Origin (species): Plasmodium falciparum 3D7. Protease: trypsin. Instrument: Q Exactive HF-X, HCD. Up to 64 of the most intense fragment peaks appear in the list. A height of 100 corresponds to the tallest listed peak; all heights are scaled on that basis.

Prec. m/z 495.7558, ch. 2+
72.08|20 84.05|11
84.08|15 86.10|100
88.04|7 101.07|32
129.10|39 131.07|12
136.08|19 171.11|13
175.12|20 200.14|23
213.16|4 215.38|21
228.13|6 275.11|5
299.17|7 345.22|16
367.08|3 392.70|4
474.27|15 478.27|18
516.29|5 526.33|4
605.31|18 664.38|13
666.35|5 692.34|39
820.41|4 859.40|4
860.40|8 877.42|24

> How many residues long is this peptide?
9 residues long.

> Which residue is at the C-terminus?
R, that is, arginine.

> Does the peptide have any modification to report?
No modifications to list.

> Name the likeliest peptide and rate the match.
LGQSMEAVR
P(correct): 0.99

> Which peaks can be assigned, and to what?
{"72.08": "Imm-V", "84.05": "Imm-E-H2O", "86.10": "Imm-L/I", "101.07": "Imm-Q", "171.11": "b2", "175.12": "y1", "299.17": "b3", "345.22": "y3", "474.27": "y4", "605.31": "y5", "692.34": "y6", "820.41": "y7", "859.40": "y8-H2O", "860.40": "y8-NH3", "877.42": "y8"}

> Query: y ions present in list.
y1, y3, y4, y5, y6, y7 and y8.

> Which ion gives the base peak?
Peak at m/z 86.10, assigned Imm-L/I: the immonium ion of leucine or isoleucine.